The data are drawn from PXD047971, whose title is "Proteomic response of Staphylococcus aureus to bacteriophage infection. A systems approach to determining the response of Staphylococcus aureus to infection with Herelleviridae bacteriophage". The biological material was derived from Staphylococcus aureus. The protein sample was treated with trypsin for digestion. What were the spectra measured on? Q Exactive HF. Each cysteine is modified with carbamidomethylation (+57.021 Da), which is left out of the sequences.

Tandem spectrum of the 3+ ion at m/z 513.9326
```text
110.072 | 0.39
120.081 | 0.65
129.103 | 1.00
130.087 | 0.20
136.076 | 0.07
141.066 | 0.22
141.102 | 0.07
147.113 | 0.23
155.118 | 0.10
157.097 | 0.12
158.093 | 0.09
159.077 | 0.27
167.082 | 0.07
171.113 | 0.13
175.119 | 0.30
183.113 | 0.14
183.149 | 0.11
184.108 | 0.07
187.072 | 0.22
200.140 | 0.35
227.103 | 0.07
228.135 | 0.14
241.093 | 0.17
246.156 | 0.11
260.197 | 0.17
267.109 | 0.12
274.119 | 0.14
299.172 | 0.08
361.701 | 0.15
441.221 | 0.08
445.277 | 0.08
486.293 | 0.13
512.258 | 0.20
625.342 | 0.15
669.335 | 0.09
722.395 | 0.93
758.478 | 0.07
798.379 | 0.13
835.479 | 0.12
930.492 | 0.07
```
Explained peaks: 175.119 [y1 +R] | 441.221 [y3 +HE] | 512.258 [y4 +A] | 625.342 [y5 +L] | 722.395 [y6 +P] | 361.701 [y6++] | 835.479 [y7 +L] | 187.072 [b2 +GE] | 158.093 [y1-NH3] | 159.077 [a2] | 200.140 [int LN-CO] | 228.135 [int LN] | 267.109 [int HE] | 110.072 [imm H] | 120.081 [imm F]
Suggested sequence: GELNGSFLPLAHER [probable]
Formula: C68H106N20O21
Theoretical neutral mass: 1538.7841 Da
Precursor mass error: -5.3 ppm
Explained intensity: 52%
Cleavages seen: 7 of 13
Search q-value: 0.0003
Source protein: Conserved virulence factor B (cvfB, Q99U93)
Protein positions: 212-225
Organism: Staphylococcus aureus
Precursor neutral mass: 1538.776 Da
Order not shown by the fragments: G1-E2, L3-F7, H12-E13